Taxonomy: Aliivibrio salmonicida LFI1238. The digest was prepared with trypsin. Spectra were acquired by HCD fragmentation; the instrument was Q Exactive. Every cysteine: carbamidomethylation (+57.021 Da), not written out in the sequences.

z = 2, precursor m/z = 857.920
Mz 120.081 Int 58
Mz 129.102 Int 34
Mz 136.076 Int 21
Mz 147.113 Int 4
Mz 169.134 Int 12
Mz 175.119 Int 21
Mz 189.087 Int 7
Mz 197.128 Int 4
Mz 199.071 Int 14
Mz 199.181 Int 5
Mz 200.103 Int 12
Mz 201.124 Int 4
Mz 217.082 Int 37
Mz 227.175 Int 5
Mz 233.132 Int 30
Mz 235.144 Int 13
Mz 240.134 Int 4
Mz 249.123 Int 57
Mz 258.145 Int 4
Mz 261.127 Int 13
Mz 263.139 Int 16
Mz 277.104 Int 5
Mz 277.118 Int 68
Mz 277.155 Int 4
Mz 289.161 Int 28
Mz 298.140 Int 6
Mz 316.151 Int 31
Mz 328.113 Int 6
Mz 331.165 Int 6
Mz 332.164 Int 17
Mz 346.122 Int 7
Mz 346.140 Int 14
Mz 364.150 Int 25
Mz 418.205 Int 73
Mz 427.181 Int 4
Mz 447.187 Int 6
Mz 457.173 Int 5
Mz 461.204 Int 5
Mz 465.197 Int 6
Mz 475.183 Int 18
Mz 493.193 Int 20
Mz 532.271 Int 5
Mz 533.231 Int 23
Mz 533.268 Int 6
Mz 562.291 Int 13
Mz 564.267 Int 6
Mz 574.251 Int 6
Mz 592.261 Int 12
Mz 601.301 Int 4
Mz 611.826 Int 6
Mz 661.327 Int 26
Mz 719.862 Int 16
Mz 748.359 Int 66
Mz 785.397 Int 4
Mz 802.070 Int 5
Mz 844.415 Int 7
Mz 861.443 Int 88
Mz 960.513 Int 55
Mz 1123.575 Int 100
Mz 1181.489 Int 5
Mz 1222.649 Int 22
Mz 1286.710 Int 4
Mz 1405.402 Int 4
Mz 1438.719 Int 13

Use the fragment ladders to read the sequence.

Neutral mass 1713.825 Da (precursor m/z 857.920, 2+).

y ladder (C-terminus first), start = water + proton (19.018):
y1 175.119: +156.101 = R
y(n) 289.161: +114.042 = a mass that would fit N, or G + G
y(n) 418.205: +129.044 = E
y(n) 533.231: +115.026 = D
y(n) 661.327: +128.096 = K
y(n) 748.359: +87.032 = S
y(n) 861.443: +113.084 = L/I
y(n) 960.513: +99.070 = V
y(n) 1123.575: +163.062 = Y
y(n) 1222.649: +99.074 = V
y(n) 1438.719: +216.070 = a gap consistent with D + T, or E + S
Subtract the last y ion from the whole peptide (MH+): 276.11 = a gap consistent with E + F

b series from the N-terminal end, starting value H+ (1.007):
b2 277.118: +276.111 = a gap consistent with E + F
b3 364.150: +87.032 = S
b4 493.193: +129.043 = E
b5 592.261: +99.068 = V

Together the steps give (276.111 Da)SEVYVLSKDE(114.042 Da)R, with each open stretch written as its mass. Any L could be I.

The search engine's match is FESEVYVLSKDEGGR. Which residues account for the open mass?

FE weighs 276.111, for the gap of 276.111.
GG weighs 114.043, for the gap of 114.042.
The peptide's calculated mass is 1713.821 Da.

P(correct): 0.99
Fragment matches:
120.081 imm F
136.076 imm Y
175.119 y1
189.087 int(ES-CO)
199.071 int(ES-H2O)
201.124 int(LS)
217.082 int(ES)
235.144 int(VY-CO)
249.123 a2
263.139 int(VY)
277.118 b2
289.161 y3
298.140 int(SEV-H2O)
316.151 int(SEV)
328.113 int(ESE-H2O)
346.122 int(ESE)
346.140 b3-H2O
364.150 b3
418.205 y4
465.197 a4
475.183 b4-H2O
493.193 b4
533.231 y5
562.291 y10^2+
564.267 a5
574.251 b5-H2O
592.261 b5
611.826 y11^2+
661.327 y6
719.862 y13^2+
748.359 y7
844.415 y8-NH3
861.443 y8
960.513 y9
1123.575 y10
1222.649 y11
1438.719 y13